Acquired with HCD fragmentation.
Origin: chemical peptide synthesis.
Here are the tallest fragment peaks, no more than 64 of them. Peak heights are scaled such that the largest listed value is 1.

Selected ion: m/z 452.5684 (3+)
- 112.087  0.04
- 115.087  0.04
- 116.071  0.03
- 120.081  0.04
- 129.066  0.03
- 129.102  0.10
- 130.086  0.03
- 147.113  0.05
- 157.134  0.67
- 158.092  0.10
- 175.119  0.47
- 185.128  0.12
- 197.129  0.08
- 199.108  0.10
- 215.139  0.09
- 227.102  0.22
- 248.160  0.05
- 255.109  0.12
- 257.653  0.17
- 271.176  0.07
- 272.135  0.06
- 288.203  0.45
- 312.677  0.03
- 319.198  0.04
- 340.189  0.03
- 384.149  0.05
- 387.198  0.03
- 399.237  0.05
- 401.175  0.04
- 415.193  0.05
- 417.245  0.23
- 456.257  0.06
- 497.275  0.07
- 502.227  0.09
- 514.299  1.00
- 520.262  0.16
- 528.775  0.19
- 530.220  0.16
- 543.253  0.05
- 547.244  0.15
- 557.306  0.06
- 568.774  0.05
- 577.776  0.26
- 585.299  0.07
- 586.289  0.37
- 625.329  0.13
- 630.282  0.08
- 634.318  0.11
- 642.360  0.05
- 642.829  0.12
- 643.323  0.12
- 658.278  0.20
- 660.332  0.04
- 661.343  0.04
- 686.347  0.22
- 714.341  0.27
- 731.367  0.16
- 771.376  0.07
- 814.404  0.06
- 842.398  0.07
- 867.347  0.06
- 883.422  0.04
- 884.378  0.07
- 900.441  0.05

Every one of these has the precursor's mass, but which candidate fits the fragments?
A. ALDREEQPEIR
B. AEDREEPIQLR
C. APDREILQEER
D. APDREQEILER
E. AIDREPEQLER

Option A, ALDREEQPEIR. b and y ion matches: 15 for A, 3 for B, 2 for C, 3 for D and 9 for E.

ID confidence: 0.99
Assignments:
112.09,imm(R-17)
157.13,a2
158.09,y1-17
175.12,y1
185.13,b2
199.11,int PE-28
227.10,int PE
257.65,y4^2
271.18,y2-17
272.14,int DR
288.20,y2
312.68,y5-18^2
340.19,int PEI
399.24,y3-18
401.18,int DRE
415.19,int REE
417.25,y3
456.26,b4
497.28,y4-17
514.30,y4
520.26,y8-17^2
528.78,y8^2
530.22,int DREE
543.25,int REEQ
557.31,a5
577.78,y9-17^2
585.30,b5
586.29,y9^2
625.33,y5-17
634.32,y10-17^2
642.36,y5
642.83,y10^2
686.35,a6
714.34,b6
814.40,a7
842.40,b7
883.42,y7-17
900.44,y7